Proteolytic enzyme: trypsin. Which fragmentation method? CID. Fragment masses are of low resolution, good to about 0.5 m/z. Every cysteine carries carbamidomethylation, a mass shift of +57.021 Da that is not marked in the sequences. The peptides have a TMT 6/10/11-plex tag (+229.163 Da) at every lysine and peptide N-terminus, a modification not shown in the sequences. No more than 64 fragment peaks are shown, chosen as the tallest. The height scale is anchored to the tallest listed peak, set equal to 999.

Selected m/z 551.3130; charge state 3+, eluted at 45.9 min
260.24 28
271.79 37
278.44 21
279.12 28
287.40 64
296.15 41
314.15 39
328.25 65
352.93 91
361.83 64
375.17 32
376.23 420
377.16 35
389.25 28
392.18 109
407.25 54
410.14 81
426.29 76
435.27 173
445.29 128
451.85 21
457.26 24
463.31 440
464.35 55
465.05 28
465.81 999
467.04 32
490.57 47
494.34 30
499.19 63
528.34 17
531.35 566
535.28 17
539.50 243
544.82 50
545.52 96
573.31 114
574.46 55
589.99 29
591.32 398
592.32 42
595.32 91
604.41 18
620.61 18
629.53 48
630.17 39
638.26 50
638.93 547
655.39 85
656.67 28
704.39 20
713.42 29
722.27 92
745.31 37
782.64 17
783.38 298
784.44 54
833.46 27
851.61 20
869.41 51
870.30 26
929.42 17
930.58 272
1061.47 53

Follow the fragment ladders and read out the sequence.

The precursor appears at m/z 551.3130 with charge 3+; its neutral mass is 1650.917 Da.

Here is the y series, read from the C-terminus and starting from water plus a proton (19.018):
y1 376.23: +357.21 = K(+229.16)
y2 463.31: +87.08 = S
y3 591.32: +128.01 = Q
y4 722.27: +130.95 = M
y5 869.41: +147.14 = F
From the end of the y ladder to the whole peptide (MH+): 782.51 = an unread stretch

b ladder, read from the N-terminal end, beginning with a proton (1.007):
b(n) 655.39: +654.38 = an unread stretch
b(n) 783.38: +127.99 = Q
b(n) 930.58: +147.20 = F
b(n) 1061.47: +130.89 = M
Subtract the last b ion from the whole peptide (MH+, less water): 572.44 = an unread stretch

These singly charged ions give only part of the sequence: <gap 654.38>QFMQSK.

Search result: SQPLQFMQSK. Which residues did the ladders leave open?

654.38: [TMT6plex]-SQPL, 654.390 by calculation
The peptide's calculated mass is 1650.917 Da.

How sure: 99%
Assigned peaks: y(3)(2+) at 296.15, y(1) at 376.23, y(1) iso1 at 377.16, b(5)(2+) at 392.18, y(5)(2+) at 435.27, b(2) or y(2)-H2O at 445.29, y(2) at 463.31, y(2) iso1 at 464.35, b(6)(2+) at 465.81, y(6)(2+) at 499.19, b(7)(2+) at 531.35, precursor-H2O(3+) at 545.52, y(3)-H2O at 573.31, y(3)-H2O iso1 at 574.46, y(3) at 591.32, y(3) iso1 at 592.32, b(8)(2+) or y(8)-H2O(2+) at 595.32, b(9)(2+) at 638.93, b(4) at 655.39, y(4)-H2O at 704.39, y(4) at 722.27, b(5) at 783.38, b(5) iso1 at 784.44, y(5) at 869.41, y(5) iso1 at 870.30, b(6) at 930.58, b(7) at 1061.47